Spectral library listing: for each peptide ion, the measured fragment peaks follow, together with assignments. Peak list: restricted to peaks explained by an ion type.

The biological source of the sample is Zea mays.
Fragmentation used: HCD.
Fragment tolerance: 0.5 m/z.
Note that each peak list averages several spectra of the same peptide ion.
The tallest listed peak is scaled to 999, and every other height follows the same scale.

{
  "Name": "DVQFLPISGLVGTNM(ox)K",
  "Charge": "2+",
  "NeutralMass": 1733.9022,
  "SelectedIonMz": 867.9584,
  "peaks": [[129.14,132,"y_1-H2O"],[187.10,411,"a_2"],[215.06,379,"b_2"],[325.14,54,"b_3-H2O"],[408.19,77,"y_3"],[490.21,638,"b_4"],[491.14,141,"b_4 M+1"],[566.28,333,"y_5"],[567.28,163,"y_5 M+1"],[575.30,58,"a_5"],[603.29,126,"b_5"],[835.37,102,"y_8"],[922.46,171,"y_9"],[1035.48,52,"y_10"],[1115.50,62,"y_11-NH3"],[1132.57,999,"y_11"],[1133.55,489,"y_11 M+1"],[1245.67,128,"y_12"],[1246.61,82,"y_12 M+1"],[1392.72,53,"y_13"],[1393.73,49,"y_13 M+1"]]
}
Estimated probability: 0.99

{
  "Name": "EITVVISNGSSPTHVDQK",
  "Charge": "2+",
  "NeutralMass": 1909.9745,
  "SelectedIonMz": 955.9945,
  "peaks": [[215.16,273,"a_2"],[243.22,152,"b_2"],[258.31,188,"y_2-NH3"],[275.33,165,"y_2"],[326.27,543,"b_3-H2O"],[344.26,266,"b_3"],[390.34,154,"y_3"],[425.30,742,"b_4-H2O"],[426.34,184,"b_4-H2O M+1"],[443.26,387,"b_4"],[489.49,163,"y_4"],[514.40,133,"a_5"],[524.48,258,"b_5-H2O"],[542.44,399,"b_5"],[626.43,178,"y_5"],[824.55,290,"y_7"],[825.51,127,"y_7 M+1"],[911.50,300,"y_8"],[947.04,119,"p-H2O++"],[982.63,185,"b_10-H2O"],[1055.53,418,"y_10"],[1056.55,146,"y_10 M+1"],[1169.65,283,"y_11"],[1256.74,999,"y_12"],[1257.67,322,"y_12 M+1"],[1369.73,601,"y_13"],[1370.80,357,"y_13 M+1"],[1468.84,416,"y_14"],[1469.80,197,"y_14 M+1"]]
}
Estimated probability: 0.99

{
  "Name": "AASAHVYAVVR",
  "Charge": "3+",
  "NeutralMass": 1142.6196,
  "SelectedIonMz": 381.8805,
  "peaks": [[136.01,267,"immonium Y"],[143.07,148,"b_2"],[158.07,127,"y_1-NH3"],[175.16,590,"y_1"],[212.21,48,"b_3-H2O"],[257.19,160,"y_2-NH3"],[274.20,91,"y_2"],[356.30,53,"y_3-NH3"],[373.33,106,"y_3"],[422.41,233,"y_7++"],[438.29,51,"b_5"],[444.36,224,"y_4"],[501.39,53,"y_9++"],[590.36,53,"y_5-NH3"],[607.45,999,"y_5"],[608.45,241,"y_5 M+1"],[706.53,862,"y_6"],[707.52,189,"y_6 M+1"],[843.58,113,"y_7"]]
}
Estimated probability: 0.99

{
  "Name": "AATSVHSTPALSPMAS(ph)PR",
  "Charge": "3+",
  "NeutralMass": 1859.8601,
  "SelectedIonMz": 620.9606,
  "peaks": [[272.13,781,"y_2"],[320.76,349,"y_6-H3PO4++"],[412.24,486,"y_4-H3PO4 or b_5-H2O"],[439.27,189,"y_3"],[510.22,101,"y_4"],[543.32,344,"y_5-H3PO4"],[544.22,145,"y_5-H3PO4 M+1"],[567.31,235,"b_6"],[568.39,63,"b_6 M+1"],[640.37,999,"y_6-H3PO4"],[738.36,421,"y_6"],[739.32,118,"y_6 M+1"],[807.43,72,"y_7-H2O"],[840.51,137,"y_8-H3PO4"],[895.48,80,"y_17++"],[905.45,94,"b_10-H2O"],[923.48,583,"b_10"],[1008.61,170,"y_10-H3PO4 or a_11"],[1036.55,119,"b_11"]]
}
Estimated probability: 0.99

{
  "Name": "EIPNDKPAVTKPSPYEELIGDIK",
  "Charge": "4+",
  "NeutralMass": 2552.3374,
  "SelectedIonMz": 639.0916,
  "peaks": [[136.05,103,"immonium Y"],[147.20,181,"y_1"],[215.20,999,"a_2"],[243.16,120,"b_2"],[260.24,454,"y_2"],[432.32,311,"y_4"],[545.40,365,"y_5"],[546.37,170,"y_5 M+1"],[658.50,211,"y_6"],[745.23,97,"y_13++"],[771.47,684,"y_21+++"],[787.53,172,"y_7"],[884.23,137,"b_16++"],[916.54,117,"y_8"],[928.99,206,"y_17++"],[1176.67,105,"y_10"],[1360.78,276,"y_12"],[1361.75,159,"y_12 M+1"]]
}
Estimated probability: 0.99